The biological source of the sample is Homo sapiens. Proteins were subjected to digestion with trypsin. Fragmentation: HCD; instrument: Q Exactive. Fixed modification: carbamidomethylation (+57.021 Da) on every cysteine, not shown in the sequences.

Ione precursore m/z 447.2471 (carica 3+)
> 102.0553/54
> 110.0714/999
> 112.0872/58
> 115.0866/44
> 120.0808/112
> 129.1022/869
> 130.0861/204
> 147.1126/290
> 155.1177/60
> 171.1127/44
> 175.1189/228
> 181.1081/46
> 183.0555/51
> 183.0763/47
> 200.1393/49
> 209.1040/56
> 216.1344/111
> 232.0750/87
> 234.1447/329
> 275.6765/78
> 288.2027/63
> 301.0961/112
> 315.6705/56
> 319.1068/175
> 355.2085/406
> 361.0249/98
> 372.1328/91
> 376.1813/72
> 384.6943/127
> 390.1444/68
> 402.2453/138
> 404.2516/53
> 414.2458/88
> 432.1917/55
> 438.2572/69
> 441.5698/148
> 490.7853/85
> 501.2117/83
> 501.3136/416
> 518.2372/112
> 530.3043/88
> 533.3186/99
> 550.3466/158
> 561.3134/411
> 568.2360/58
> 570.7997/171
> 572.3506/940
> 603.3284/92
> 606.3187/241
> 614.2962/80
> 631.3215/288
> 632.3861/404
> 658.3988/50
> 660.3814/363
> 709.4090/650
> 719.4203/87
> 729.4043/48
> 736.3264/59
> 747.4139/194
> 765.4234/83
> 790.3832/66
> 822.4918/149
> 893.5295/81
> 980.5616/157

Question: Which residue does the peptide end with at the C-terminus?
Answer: R, that is, arginine.

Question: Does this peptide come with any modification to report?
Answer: The answer is no.

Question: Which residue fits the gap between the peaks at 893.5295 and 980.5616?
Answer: With a residue mass of 87.0320, serine (S) matches the gap of 87.0321.

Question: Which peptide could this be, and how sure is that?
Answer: KACSAIHAVNLR - 0.99

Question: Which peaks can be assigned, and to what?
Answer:
| m/z | ion |
|---|---|
| 175.1189 | y1 +R |
| 288.2027 | y2 +L |
| 402.2453 | y3 +N |
| 501.3136 | y4 +V |
| 572.3506 | y5 +A |
| 709.4090 | y6 +H |
| 355.2085 | y6(2+) |
| 822.4918 | y7 +I |
| 893.5295 | y8 +A |
| 980.5616 | y9 +S |
| 490.7853 | y9(2+) |
| 570.7997 | y10(2+) +C |
| 606.3187 | y11(2+) +A |
| 200.1393 | b2 +KA |
| 518.2372 | b5 +CSA |
| 631.3215 | b6 +I |
| 384.6943 | b7(2+) +H |
| 501.2117 | b5-NH3 |
| 614.2962 | b6-NH3 |
| 376.1813 | b7-NH3(2+) |
| 603.3284 | a6 |
| 441.5698 | precursor-NH3(3+) |
| 171.1127 | int AV |
| 181.1081 | int HA-CO |
| 209.1040 | int HA |
| 232.0750 | int AC |
| 301.0961 | int ACS-H2O |
| 319.1068 | int ACS |
| 390.1444 | int ACSA |
| 432.1917 | int CSAI |
| 110.0714 | imm(H) |
| 112.0872 | imm(R-NH3) |

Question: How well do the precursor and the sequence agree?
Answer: That is an error of +0.3 ppm, since the calculated m/z is 447.2470.